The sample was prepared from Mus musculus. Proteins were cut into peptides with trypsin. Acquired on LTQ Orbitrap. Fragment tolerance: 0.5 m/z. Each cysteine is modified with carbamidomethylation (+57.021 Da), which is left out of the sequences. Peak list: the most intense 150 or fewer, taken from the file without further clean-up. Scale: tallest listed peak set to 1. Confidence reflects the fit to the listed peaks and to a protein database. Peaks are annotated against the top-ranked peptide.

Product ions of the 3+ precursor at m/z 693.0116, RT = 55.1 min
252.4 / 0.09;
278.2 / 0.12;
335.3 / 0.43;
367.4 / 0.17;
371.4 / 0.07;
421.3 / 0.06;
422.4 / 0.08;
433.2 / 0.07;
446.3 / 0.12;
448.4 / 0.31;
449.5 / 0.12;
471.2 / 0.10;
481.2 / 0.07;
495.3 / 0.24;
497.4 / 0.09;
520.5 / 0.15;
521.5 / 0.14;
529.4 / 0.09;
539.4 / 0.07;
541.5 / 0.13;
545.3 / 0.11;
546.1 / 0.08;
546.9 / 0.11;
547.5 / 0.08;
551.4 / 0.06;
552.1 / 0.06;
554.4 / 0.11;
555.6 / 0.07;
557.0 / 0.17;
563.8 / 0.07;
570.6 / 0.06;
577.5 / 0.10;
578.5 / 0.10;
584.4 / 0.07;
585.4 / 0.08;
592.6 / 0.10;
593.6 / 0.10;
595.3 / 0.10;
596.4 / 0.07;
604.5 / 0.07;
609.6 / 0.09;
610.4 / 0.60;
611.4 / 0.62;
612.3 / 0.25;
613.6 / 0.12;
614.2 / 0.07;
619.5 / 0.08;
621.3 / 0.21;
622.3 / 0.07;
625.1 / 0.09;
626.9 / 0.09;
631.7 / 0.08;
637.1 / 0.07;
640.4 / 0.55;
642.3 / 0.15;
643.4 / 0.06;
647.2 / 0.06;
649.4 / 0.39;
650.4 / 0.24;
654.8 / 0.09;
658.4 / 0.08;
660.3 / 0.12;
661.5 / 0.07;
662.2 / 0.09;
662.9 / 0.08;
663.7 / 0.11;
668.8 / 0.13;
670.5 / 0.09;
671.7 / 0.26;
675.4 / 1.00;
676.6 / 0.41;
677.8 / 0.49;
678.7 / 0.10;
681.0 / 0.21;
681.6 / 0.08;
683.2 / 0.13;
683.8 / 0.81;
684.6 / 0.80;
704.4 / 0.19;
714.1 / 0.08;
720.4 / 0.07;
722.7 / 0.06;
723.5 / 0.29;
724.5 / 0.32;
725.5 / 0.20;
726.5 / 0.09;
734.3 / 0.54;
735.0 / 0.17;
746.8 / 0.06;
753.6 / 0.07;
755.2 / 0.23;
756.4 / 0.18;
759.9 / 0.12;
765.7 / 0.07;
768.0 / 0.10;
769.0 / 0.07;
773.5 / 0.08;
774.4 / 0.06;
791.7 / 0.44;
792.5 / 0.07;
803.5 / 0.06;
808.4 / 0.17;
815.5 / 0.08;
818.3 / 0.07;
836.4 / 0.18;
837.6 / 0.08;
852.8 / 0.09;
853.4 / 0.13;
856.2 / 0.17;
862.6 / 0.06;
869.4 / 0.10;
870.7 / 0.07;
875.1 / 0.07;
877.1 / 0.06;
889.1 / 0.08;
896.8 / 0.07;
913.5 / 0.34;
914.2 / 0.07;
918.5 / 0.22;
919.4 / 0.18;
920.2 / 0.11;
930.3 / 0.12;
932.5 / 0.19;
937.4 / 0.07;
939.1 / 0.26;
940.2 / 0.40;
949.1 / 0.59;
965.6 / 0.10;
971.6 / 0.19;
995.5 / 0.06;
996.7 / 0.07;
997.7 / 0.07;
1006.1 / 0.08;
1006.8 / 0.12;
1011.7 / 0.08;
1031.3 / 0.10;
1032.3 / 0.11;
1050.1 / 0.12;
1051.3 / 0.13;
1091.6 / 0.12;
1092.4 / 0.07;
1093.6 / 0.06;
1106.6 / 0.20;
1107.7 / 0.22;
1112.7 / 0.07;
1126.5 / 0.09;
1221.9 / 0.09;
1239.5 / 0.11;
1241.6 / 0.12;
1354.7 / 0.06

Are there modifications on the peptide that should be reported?
Modified: yes (a heavy SILAC label on R1 and a heavy SILAC label on R18).

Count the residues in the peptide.
Number of residues: 18.

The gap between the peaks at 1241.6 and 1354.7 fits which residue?
The spacing comes out at 113.1. That corresponds to leucine or isoleucine (L/I), residue mass 113.1.

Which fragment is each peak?
367.4 (y(3)+ +DAR[Label:13C(6)]) | 495.3 (y(4)+ +Q) | 610.4 (y(5)+ +D) | 723.5 (y(6)+ +I) | 836.4 (y(7)+ +L) | 965.6 (y(8)+ +E) | 1112.7 (b(10)+) | 557.0 (b(10)++) | 1241.6 (b(11)+ +E) | 621.3 (b(11)++) | 1354.7 (b(12)+ +L) | 677.8 (b(12)++) | 734.3 (b(13)++ +I) | 856.2 (b(15)++ +DQ) | 913.5 (b(16)++ +D) | 949.1 (b(17)++ +A) | 704.4 (b(7)-NH3+) | 940.2 (b(17)-H2O++) | 335.3 (a(3)+) | 791.7 (b(14)++ or y(14)-H2O++) | 837.6 (y(7)+ isotope)

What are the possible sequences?
R[Label:13C(6)]AEDGSVIDYELIDQDAR[Label:13C(6)] [almost certain]

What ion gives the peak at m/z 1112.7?
m/z 1112.7 = b(10)+; the first 10 residues (RAEDGSVIDY), charge 1+.

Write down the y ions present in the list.
y3, y4, y5, y6, y7 and y8.

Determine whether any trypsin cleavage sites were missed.
There are none.